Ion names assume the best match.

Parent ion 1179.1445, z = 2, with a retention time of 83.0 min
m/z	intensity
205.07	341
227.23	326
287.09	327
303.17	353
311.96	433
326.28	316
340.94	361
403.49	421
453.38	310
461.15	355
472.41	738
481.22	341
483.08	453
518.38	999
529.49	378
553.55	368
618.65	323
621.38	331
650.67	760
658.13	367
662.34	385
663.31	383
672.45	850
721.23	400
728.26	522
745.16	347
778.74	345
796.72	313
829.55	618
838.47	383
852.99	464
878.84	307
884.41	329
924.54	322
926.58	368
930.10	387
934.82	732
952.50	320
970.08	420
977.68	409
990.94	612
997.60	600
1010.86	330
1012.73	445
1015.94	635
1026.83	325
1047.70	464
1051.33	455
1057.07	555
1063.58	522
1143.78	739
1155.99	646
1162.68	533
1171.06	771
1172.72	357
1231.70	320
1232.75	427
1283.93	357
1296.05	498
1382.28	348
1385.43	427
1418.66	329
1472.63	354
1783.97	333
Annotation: {"303.17": "y2", "461.15": "y4", "1047.70": "y10", "1231.70": "y12"}
Likeliest peptide: TVGFVANQPLVLAGVLDSDASRK
Probability correct: 0.90
PTMs: none
Chemical formula: C104H173N29O33
Matched intensity: 5%
Precursor neutral mass: 2356.274 Da

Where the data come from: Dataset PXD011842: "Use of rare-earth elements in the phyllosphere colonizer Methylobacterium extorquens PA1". The analysed material came from Methylorubrum extorquens PA1. Conditions of this sample: strain: PA1; material: bacterial cells. The digestion used trypsin. Spectra were acquired by HCD fragmentation; the instrument was Orbitrap Fusion. Fragments were measured at unit resolution, so match them within 0.5 m/z.